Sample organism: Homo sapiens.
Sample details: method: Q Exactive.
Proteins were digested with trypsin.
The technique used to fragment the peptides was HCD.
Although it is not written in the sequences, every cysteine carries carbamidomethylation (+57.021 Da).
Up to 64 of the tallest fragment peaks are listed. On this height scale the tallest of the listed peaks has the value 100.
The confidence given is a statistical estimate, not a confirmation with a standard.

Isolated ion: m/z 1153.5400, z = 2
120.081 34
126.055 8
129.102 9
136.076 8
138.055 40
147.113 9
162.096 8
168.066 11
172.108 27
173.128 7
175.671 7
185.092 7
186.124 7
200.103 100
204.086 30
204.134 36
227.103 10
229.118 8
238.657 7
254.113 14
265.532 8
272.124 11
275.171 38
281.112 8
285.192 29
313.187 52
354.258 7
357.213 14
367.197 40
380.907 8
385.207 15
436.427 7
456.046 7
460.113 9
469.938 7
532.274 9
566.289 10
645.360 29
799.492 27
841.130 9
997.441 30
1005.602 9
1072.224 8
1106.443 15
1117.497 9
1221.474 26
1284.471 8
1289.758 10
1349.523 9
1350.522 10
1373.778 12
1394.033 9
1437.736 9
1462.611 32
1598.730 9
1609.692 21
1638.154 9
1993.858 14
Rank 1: [Carbamyl]-GVIPSSLFLQDDEDDDELAGK
Estimated probability: 0.99
Elemental formula: C98H152N24O40; Precursor error: +2.5 ppm; Share of listed intensity explained: 61%; Taxon: Homo sapiens; Neutral mass: 2305.065 Da; Residues whose order the peaks leave open: G1-V2, P4-L7, D12-L18
Peak assignments:
- 120.081: imm. F
- 129.102: y(1)-H2O
- 147.113: y(1)
- 172.108: a(2)
- 185.092: PS internal
- 186.124: y(2)-H2O
- 200.103: b(2)
- 204.134: y(2)
- 254.113: PSS-H2O internal
- 272.124: PSS internal
- 275.171: y(3)
- 285.192: a(3)
- 313.187: b(3)
- 385.207: IPSS internal
- 532.274: PSSLF internal
- 566.289: b(6)-H2O
- 645.360: PSSLFL internal
- 997.441: y(18)²⁺
- 1106.443: y(10)
- 1221.474: y(11)
- 1349.523: y(12)
- 1350.522: y(12) 13C
- 1462.611: y(13)
- 1609.692: y(14)
- 1993.858: y(18)